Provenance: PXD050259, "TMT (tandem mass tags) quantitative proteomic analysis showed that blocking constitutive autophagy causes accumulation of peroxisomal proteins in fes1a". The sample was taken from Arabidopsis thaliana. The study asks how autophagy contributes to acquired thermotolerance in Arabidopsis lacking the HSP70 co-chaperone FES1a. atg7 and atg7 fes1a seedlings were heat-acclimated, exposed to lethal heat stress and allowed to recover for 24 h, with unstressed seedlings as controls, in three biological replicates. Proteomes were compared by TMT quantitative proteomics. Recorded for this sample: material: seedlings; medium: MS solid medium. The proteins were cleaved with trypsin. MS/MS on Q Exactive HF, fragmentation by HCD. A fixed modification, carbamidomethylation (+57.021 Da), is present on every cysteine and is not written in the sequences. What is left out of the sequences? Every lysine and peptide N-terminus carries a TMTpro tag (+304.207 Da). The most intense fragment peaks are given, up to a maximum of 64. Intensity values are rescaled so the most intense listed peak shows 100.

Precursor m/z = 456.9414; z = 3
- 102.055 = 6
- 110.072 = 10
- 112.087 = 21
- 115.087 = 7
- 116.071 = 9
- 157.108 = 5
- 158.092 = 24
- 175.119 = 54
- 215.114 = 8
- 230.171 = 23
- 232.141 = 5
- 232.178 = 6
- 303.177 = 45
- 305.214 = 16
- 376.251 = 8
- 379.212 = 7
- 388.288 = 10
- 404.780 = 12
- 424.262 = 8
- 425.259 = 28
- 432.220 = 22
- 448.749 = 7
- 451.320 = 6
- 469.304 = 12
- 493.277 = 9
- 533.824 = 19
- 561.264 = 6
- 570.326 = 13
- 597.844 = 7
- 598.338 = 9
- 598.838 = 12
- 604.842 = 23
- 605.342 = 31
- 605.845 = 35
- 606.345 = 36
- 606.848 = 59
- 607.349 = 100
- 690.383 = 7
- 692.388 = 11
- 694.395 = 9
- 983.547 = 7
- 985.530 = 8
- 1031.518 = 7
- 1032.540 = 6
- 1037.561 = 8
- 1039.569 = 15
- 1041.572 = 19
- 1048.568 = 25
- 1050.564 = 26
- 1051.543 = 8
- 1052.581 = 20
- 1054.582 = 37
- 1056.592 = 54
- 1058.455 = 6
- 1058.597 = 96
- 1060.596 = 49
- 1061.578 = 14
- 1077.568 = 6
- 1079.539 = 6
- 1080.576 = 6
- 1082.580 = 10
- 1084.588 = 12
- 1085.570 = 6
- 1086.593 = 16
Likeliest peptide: AKEEAGR
Certainty: confident
Matched intensity: 22% | Bonds covered: 6 of 6 | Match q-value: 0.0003 | Stretches of unproven order: none
Ions assigned: 102.055 = Imm-E; 112.087 = Imm-R-NH3; 157.108 = y1-H2O; 158.092 = y1-NH3; 175.119 = y1; 215.114 = y2-NH3; 232.141 = y2; 303.177 = y3; 305.214 = cleaved tag; 376.251 = b1; 404.780 = b2++; 432.220 = y4; 469.304 = b3++; 533.824 = b4++; 561.264 = y5